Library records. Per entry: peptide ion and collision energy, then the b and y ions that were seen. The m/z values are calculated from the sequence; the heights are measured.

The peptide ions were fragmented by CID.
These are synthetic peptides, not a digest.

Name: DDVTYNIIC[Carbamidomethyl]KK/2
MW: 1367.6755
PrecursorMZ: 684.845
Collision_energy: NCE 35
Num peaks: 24
231.061 5 b2
275.208 5 y2
330.130 8 b3
331.207 1 y5^2
388.228 2 y6^2
431.177 14 b4
435.238 29 y3
469.760 5 y7^2
520.284 42 y8^2
548.323 35 y4
569.818 100 y9^2
594.241 2 b5
611.792 1 b10^2
627.332 41 y10^2
661.407 15 y5
708.284 4 b6
775.449 52 y6
821.368 15 b7
934.452 5 b8
938.513 53 y7
1039.560 54 y8
1094.482 3 b9
1138.629 3 y9
1222.577 1 b10

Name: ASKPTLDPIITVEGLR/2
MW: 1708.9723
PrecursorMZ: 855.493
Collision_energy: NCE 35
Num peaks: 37
287.171 1 b3
288.203 1 y2
345.224 3 y3
384.224 1 b4
462.263 1 b9^2
474.267 3 y4
485.272 1 b5
499.306 1 y9^2
569.329 1 b11^2
573.336 3 y5
598.356 7 b6
613.361 1 y11^2
663.885 1 y12^2
674.383 10 y6
683.385 1 b13^2
711.896 1 b14^2
712.411 21 y13^2
713.383 36 b7
768.438 3 b15^2
776.459 28 y14^2
787.467 5 y7
810.436 2 b8
819.975 3 y15^2
900.551 2 y8
923.520 2 b9
997.604 100 y9
1036.604 5 b10
1112.631 38 y10
1137.651 1 b11
1225.715 8 y11
1236.720 1 b12
1326.763 5 y12
1365.762 3 b13
1422.784 1 b14
1423.816 73 y13
1535.868 1 b15
1551.911 1 y14

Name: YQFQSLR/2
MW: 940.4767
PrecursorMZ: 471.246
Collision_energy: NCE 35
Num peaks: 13
175.119 3 y1
288.203 3 y2
292.129 68 b2
325.685 1 y5^2
375.235 15 y3
389.714 5 y6^2
439.198 8 b3
503.294 21 y4
567.256 4 b4
650.362 100 y5
654.288 1 b5
767.372 1 b6
778.421 4 y6

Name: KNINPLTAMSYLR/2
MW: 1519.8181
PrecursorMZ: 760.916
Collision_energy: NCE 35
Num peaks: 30
243.145 4 b2
288.203 12 y2
356.229 7 b3
391.232 5 b7^2
421.215 1 y7^2
451.266 4 y3
470.272 6 b4
492.271 1 b9^2
526.284 4 y9^2
538.298 9 y4
567.325 4 b5
583.305 5 y10^2
617.318 5 b11^2
669.339 13 y5
673.860 5 b12^2
680.409 10 b6
696.869 14 y12^2
740.376 47 y6
781.457 6 b7
841.424 17 y7
852.494 7 b8
954.508 6 y8
983.534 5 b9
1051.560 100 y9
1070.566 3 b10
1165.603 32 y10
1233.630 3 b11
1278.688 16 y11
1346.714 4 b12
1392.730 14 y12

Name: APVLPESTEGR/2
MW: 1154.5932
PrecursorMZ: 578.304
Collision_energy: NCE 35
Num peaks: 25
169.097 3 b2
175.119 1 y1
232.140 2 y2
268.166 10 b3
275.135 1 y5^2
339.656 1 y6^2
361.183 1 y3
381.250 25 b4
388.183 9 y7^2
444.725 5 y8^2
462.231 1 y4
478.302 1 b5
494.259 1 y9^2
542.785 11 y10^2
549.263 2 y5
607.345 1 b6
678.305 2 y6
694.377 1 b7
775.358 100 y7
795.425 1 b8
888.442 15 y8
924.467 2 b9
981.489 1 b10
987.511 6 y9
1084.563 1 y10

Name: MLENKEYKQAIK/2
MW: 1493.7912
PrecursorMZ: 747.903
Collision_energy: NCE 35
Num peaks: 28
245.132 16 b2
260.197 11 y2
331.234 21 y3
373.181 2 b6^2
374.174 17 b3
459.293 27 y4
488.217 16 b4
504.298 8 y8^2
518.760 5 b8^2
561.319 91 y9^2
582.790 4 b9^2
587.388 33 y5
616.312 59 b5
618.308 29 b10^2
625.841 62 y10^2
674.850 84 b11^2
682.383 40 y11^2
750.451 3 y6
879.493 100 y7
908.418 62 b7
1007.588 31 y8
1036.513 27 b8
1121.631 38 y9
1164.572 14 b9
1235.609 28 b10
1250.674 23 y10
1348.693 34 b11
1363.758 2 y11